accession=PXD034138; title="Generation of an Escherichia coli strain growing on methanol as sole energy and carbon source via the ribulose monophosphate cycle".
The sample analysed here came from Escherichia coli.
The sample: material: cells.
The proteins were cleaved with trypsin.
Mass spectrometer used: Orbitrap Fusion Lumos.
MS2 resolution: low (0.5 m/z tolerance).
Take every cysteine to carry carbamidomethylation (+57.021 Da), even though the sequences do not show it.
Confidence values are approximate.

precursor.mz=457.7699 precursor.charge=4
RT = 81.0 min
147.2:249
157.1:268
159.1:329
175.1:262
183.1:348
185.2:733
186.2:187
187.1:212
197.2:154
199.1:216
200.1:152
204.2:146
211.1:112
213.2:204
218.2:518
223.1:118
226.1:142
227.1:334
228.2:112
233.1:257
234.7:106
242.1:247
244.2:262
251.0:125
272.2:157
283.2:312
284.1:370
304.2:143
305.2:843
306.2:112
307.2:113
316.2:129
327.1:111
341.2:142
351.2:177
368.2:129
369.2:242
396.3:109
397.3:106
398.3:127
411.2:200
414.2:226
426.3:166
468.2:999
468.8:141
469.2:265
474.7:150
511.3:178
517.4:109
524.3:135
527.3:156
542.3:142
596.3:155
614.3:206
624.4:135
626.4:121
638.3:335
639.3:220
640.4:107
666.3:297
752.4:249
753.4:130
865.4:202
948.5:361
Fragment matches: y1 at 147.2, y2 at 218.2, y3 at 305.2, y4 at 468.2, y4^2 at 234.7, y6 at 638.3, b2 at 213.2, b3 at 341.2, b4 at 398.3, b5 at 511.3, b6 at 626.4, b8^2 at 426.3, b12^2 at 624.4, a2 at 185.2
What it could be:
#1 VLKGIDKPIPEGLYSAK - confident
Mods: none
Molecular formula: C85H142N20O24
Theoretical neutral mass: 1827.0506 Da
Share of listed intensity explained: 33%
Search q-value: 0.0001
Protein match: High-affinity gluconate transporter (gntT, P39835)
Position in protein: 196-212
Precursor neutral mass: 1827.050 Da
Residues whose order the peaks leave open: V1-L2, K7-P8, I9-E11